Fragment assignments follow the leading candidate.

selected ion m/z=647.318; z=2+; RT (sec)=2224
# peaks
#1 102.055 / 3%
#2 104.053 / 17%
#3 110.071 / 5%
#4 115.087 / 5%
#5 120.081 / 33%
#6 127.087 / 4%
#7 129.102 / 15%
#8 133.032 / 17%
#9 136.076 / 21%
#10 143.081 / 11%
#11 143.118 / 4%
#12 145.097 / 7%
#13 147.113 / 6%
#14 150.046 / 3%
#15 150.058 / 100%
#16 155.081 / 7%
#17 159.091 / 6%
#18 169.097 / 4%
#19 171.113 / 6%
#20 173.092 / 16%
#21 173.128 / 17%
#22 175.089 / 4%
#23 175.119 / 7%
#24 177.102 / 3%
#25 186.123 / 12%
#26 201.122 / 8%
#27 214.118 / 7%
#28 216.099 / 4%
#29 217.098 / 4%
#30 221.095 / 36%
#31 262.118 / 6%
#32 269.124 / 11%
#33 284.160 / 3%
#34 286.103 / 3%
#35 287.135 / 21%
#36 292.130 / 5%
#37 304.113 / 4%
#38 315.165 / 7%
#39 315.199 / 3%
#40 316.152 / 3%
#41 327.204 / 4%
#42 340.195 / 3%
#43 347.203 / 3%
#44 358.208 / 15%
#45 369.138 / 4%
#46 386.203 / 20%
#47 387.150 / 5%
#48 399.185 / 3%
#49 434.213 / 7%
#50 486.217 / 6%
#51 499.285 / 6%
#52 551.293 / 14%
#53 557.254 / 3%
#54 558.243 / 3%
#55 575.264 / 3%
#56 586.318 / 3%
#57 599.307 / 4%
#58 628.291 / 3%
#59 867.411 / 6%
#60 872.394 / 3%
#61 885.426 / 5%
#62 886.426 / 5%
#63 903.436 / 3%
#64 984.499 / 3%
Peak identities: [(150.058, "y(1)"), (221.095, "y(2)"), (292.130, "y(3)"), (173.092, "b(2)"), (287.135, "b(3)"), (386.203, "b(4)"), (499.285, "b(5)"), (586.318, "b(6)"), (903.436, "b(9)"), (155.081, "b(2)-H2O"), (269.124, "b(3)-H2O"), (885.426, "b(9)-H2O"), (984.499, "b(10)-H2O"), (145.097, "a(2)"), (358.208, "a(4)"), (115.087, "AA-CO internal"), (143.081, "AA internal"), (143.118, "VA-CO internal"), (171.113, "VA internal"), (173.128, "LS-CO internal"), (186.123, "NV-CO internal"), (201.122, "LS internal"), (214.118, "NV internal"), (216.099, "TN internal"), (286.103, "SDT-H2O internal"), (304.113, "SDT internal"), (315.165, "TNV internal"), (316.152, "LSD internal"), (327.204, "NVL internal"), (104.053, "imm. M"), (886.426, "b(9)-H2O isotope")]
Best hit: ATNVLSDTTVAAM
Conf.: 99%
Lower-ranked matches: -
Chemical formula: C53H92N14O21S; Calculated monoisotopic mass: 1292.6282 Da; Explained intensity: 63%; Cleavages seen: 9 of 12; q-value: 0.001; Species: Salmo salar; Precursor neutral mass: 1292.621 Da

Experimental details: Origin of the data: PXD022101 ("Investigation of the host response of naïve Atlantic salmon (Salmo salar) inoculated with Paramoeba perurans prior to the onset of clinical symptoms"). The sample under study is from Salmo salar. Recorded for this sample: material: blood serum. The peptides result from digestion with trypsin. Mass spectrometer Q Exactive, fragmentation HCD.